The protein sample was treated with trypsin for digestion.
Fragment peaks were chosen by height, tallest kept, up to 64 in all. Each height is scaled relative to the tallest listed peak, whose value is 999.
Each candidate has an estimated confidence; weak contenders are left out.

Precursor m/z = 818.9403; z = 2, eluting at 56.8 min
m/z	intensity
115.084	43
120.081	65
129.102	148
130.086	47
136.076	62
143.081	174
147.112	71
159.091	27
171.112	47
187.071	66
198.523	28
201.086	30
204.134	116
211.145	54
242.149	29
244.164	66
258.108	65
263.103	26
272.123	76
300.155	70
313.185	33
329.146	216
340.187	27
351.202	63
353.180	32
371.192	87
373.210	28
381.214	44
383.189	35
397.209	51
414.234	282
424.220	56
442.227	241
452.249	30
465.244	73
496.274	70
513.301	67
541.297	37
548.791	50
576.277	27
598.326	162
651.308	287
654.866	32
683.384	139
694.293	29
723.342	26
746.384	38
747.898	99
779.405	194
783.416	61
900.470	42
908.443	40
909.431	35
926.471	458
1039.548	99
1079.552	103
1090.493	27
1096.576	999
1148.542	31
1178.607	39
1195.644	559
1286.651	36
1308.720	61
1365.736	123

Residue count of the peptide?
16 amino acid residues.

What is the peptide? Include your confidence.
- AAEGLVGIFKGENFGK 99%

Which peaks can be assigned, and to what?
F immonium: 120.081
y1-H2O: 129.102
y1-NH3: 130.086
b2: 143.081
y1: 147.112
int. GL: 171.112
int. EG: 187.071
int. AE: 201.086
y2: 204.134
int. AEG: 258.108
b3: 272.123
int. EGL: 300.155
b4: 329.146
y3: 351.202
int. AEGL: 371.192
a5: 414.234
b5-H2O: 424.220
b5: 442.227
y4: 465.244
a6: 513.301
b6: 541.297
y10++: 548.791
y5-H2O: 576.277
y6: 651.308
y12++: 654.866
y13++: 683.384
y14++: 747.898
y7: 779.405
y15++: 783.416
y8: 926.471
y9: 1039.548
y10-NH3: 1079.552
y10: 1096.576
y11-NH3: 1178.607
y11: 1195.644
y12: 1308.720
y13: 1365.736

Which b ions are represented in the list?
b2, b3, b4, b5 and b6.